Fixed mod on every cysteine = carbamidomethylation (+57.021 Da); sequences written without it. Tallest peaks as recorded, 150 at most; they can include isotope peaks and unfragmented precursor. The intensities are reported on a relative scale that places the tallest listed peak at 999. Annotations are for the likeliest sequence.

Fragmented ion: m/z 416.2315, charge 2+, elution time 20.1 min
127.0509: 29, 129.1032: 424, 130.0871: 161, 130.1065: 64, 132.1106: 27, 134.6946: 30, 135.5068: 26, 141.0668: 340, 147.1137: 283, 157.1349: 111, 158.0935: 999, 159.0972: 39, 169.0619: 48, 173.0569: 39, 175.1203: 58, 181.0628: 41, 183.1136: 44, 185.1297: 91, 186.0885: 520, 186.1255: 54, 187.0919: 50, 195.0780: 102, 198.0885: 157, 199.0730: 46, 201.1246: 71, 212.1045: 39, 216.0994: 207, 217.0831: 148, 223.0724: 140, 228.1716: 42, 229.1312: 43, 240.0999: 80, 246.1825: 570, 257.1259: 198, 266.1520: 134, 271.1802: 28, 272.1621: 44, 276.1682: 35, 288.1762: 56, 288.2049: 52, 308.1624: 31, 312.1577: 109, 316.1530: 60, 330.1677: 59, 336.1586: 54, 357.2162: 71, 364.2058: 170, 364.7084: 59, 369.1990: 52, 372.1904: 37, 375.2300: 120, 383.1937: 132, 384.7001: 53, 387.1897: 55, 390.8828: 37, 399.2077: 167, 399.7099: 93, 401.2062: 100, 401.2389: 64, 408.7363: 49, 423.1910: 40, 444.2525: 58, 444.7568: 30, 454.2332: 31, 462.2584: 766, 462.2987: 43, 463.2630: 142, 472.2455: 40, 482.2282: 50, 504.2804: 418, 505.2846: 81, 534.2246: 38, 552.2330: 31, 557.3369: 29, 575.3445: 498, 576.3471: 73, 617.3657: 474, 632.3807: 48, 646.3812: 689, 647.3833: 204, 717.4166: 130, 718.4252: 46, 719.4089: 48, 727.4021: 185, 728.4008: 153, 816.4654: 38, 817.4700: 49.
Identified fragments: 158.0935: a2, 462.2584: y4, 646.3812: y6, 246.1825: y2, 186.0885: b2, 575.3445: y5, 129.1032: y1-18, 147.1137: y1, 647.3833: y6 13C, 257.1259: b3, 130.0871: y1-17, 217.0831: int(SE), 463.2630: y4 13C, 717.4166: y7, 375.2300: y3, 157.1349: int(AI-28), 312.1577: int(ISE-18), 401.2062: int(AISE), 185.1297: int(AI), 240.0999: b3-17, 576.3471: y5 13C, 201.1246: int(IS), 357.2162: y3-18, 130.1065: y1-18 13C, 316.1530: int(SEV), 330.1677: int(ISE), 444.2525: y4-18, 288.1762: y5(2+), 187.0919: b2 13C, 169.0619: b2-17, 718.4252: y7 13C, 199.0730: int(SE-18), 183.1136: int(IS-18), 272.1621: int(AIS), 229.1312: a3, 228.1716: y2-18, 159.0972: a2 13C, 557.3369: y5-18
Proposed peptide: NAAISEVK [confident]
Molecular formula: C35H62N10O13; Calculated mass: 830.4498 Da; Precursor error: -1.6 ppm; Matched intensity: 62%; Observed mass: 830.448 Da; Residues whose order the peaks leave open: none

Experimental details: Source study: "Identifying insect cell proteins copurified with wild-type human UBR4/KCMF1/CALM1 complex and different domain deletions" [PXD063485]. The origin of the sample is Trichoplusia ni. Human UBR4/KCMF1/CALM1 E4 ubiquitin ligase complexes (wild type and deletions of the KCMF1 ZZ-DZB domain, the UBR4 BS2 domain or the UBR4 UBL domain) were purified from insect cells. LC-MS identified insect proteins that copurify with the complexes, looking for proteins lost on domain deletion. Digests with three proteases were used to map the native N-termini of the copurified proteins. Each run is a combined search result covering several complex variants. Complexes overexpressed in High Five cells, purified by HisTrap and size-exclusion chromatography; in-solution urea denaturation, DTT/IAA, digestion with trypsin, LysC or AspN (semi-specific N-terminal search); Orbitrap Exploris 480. Sample details: strain: High Five cells; material: purified recombinant human UBR4/KCMF1/CALM1 complex with copurified insect proteins; extract: HisTrap affinity and size-exclusion purification. Protease for the digest: trypsin. The instrument was Orbitrap Exploris 480, and the fragmentation method was HCD.